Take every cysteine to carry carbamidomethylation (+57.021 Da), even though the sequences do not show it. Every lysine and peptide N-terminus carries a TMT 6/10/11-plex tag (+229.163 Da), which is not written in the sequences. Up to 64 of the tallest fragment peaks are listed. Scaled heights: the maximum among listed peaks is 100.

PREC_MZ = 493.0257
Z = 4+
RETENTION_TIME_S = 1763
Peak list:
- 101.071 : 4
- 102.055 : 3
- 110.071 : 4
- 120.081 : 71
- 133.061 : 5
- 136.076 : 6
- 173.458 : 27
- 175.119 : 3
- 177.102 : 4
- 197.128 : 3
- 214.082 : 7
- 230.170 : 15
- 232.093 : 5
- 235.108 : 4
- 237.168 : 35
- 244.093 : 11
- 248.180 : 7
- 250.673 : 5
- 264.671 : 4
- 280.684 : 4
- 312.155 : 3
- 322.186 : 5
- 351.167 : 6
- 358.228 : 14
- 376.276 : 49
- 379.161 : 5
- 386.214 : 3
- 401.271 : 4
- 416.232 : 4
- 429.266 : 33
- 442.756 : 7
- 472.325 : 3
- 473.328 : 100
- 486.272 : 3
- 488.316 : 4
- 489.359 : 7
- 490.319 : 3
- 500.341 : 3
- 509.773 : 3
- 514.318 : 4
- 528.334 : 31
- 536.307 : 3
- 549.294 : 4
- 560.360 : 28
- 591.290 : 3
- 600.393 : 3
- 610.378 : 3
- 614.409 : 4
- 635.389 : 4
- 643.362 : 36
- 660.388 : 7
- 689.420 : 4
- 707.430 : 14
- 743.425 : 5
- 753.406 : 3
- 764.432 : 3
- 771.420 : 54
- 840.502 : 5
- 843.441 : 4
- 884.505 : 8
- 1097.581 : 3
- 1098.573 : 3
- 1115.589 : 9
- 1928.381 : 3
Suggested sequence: QAVDQISSGFFSPK
Match probability: 99%
PTMs: only the fixed ones
Molecular formula: C84[13C]8H143N19[15N]2O26
Calculated mass: 1968.0722 Da
Mass error: +0.7 ppm
Backbone bonds with an ion: 11 of 13
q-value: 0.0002
Protein match: Glycogen phosphorylase, brain form (PYGB, P11216)
Protein positions: 741-754
Organism: Homo sapiens
Measured neutral mass: 1968.074 Da
Residues the ladder does not order: S7-G9
Fragment annotation: 473.328 = y2; 120.081 = immonium F; 771.420 = b5; 376.276 = y1; 643.362 = b4; 237.168 = y2²⁺; 429.266 = b2; 528.334 = b3; 560.360 = y3; 230.170 = tag ion; 707.430 = y4; 358.228 = b1; 244.093 = internal-DQ; 1115.589 = b9; 884.505 = b6; 214.082 = internal-SSG-H2O; 379.161 = internal-SSGF; 232.093 = internal-SSG; 743.425 = a5; 689.420 = y4-H2O; 280.684 = y3²⁺; 401.271 = a2; 101.071 = immonium Q; 235.108 = internal-FS; 500.341 = a3; 1097.581 = b9-H2O; 753.406 = b5-H2O
Looks chimeric with: VANEAEFILSR/3 at m/z 493.28, with 175.119 = y1; 488.316 = y4; 514.318 = b3; 635.389 = y5; 764.432 = y6; 843.441 = b6

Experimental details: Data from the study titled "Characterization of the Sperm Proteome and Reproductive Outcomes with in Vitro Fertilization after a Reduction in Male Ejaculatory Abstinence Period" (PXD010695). Source organism: Homo sapiens. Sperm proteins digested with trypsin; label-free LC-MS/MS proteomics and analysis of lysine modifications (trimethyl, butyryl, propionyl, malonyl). Sample conditions: material: sperm from semen; clinical group: normal. Protease used: trypsin. Spectra were recorded on Orbitrap Fusion using HCD fragmentation.